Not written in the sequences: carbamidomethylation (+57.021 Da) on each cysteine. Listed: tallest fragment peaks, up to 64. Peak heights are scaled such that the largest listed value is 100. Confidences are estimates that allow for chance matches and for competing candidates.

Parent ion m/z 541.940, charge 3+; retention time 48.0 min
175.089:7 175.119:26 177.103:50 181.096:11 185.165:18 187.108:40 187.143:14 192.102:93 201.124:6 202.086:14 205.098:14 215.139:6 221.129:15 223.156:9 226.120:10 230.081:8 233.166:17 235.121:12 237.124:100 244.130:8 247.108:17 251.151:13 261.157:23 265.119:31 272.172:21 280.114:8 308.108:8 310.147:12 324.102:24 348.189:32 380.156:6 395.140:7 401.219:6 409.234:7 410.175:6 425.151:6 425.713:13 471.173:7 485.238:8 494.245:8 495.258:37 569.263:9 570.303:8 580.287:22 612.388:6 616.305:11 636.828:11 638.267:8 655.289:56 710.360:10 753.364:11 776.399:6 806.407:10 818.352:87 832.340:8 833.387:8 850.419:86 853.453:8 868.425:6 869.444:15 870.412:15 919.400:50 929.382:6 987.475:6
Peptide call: GFFITAHPHSQPER (high, 99%)
Modified residues: none
Elemental formula: C74H106N22O20
Theoretical neutral mass: 1622.7954 Da
Bonds covered: 9 of 13
Protein: TGF-beta family profile domain-containing protein (A0A8R1WLT1)
Residues: 227-240
Protein's organism: Bombyx mori
Precursor neutral mass: 1622.798 Da
Fragment matches: 175.119 y_1 | 177.103 a_2 | 192.102 y_3-H2O^2 | 205.098 b_2 | 401.219 y_3 | 425.713 y_7^2 | 485.238 y_8-H2O^2 | 494.245 y_8^2 | 580.287 y_10^2 | 616.305 y_5 | 636.828 y_11^2 | 710.360 y_12^2 | 753.364 y_6 | 833.387 y_7-NH3 | 850.419 y_7 | 987.475 y_8
Looks chimeric with: YTYCFSNK/2 at m/z 541.73, with 261.157 y_2 | 265.119 b_2 | 348.189 y_3 | 495.258 y_4 | 655.289 y_5 | 818.352 y_6 | 919.400 y_7

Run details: Sample source (organism): Bombyx mori. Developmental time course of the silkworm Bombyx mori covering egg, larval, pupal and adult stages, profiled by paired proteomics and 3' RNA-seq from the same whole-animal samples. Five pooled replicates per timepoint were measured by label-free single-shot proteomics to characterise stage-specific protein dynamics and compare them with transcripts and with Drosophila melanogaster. Sample conditions: material: whole animal; time: pupa, day 3 post-pupation; stage: pupa. Enzyme: trypsin. Acquisition details: instrument Orbitrap Exploris 480, fragmentation HCD.